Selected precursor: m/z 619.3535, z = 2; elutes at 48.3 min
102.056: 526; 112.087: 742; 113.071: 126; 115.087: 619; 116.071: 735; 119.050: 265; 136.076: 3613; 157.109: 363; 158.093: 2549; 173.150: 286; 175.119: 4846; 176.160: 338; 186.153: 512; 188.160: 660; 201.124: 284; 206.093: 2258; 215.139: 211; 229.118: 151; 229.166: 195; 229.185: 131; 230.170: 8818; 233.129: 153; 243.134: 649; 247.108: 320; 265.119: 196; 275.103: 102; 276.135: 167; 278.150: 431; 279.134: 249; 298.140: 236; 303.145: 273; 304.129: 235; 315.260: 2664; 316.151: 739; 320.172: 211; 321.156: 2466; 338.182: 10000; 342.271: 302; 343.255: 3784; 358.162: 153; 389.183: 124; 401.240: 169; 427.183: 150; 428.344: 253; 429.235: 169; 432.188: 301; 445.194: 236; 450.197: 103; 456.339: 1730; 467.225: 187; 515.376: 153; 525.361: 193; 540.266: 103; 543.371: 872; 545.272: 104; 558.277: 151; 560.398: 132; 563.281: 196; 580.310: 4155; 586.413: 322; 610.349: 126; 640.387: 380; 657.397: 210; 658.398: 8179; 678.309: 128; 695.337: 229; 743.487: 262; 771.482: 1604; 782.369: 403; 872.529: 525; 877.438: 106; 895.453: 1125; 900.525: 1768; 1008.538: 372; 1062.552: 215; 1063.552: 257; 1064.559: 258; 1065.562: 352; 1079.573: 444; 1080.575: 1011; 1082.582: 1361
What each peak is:
ion	m/z
immonium E	102.056
immonium R-17	112.087
immonium Y	136.076
y1-18	157.109
y1-17	158.093
y1	175.119
int. LS	201.124
int. LE-28	215.139
int. DL	229.118
cleaved tag	230.170
int. LE	243.134
int. LSD-18	298.140
a1	315.260
int. LSD	316.151
y2-18	320.172
y2-17	321.156
y2	338.182
b1	343.255
int. DLE	358.162
a2	428.344
int. LSDL	429.235
int. SDLE	445.194
y3-17	450.197
b2	456.339
y3	467.225
a3	515.376
b3-18	525.361
b3	543.371
y4-17	563.281
y4	580.310
prec-18^2+	610.349
b4-18	640.387
b4	658.398
y5-17	678.309
y5	695.337
a5	743.487
b5	771.482
y6	782.369
a6	872.529
y7-18	877.438
y7	895.453
b6	900.525
Call: [TMT6plex]-ILSDLEYR
Estimated probability: 0.99
Modified residues: a TMT 6/10/11-plex tag on the N-terminus; Molecular formula: C53[13C]4H93N12[15N]O17; Calculated monoisotopic mass: 1236.6917 Da; Error: +0.6 ppm; Matched intensity: 82%; Backbone bonds with an ion: 7 of 7; From protein: Nebulin (Neb, A0A571BF58); Position in protein: 5286-5293; Measured neutral mass: 1236.692 Da; Order not fixed by the main ion series: none

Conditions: Derived from Mus musculus. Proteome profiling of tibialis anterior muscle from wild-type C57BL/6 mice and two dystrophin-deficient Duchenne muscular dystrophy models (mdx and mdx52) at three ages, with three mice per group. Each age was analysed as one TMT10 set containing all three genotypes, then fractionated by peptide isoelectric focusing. The protein sample was treated with trypsin for digestion. Fragmentation was carried out by HCD, with Q Exactive as the instrument.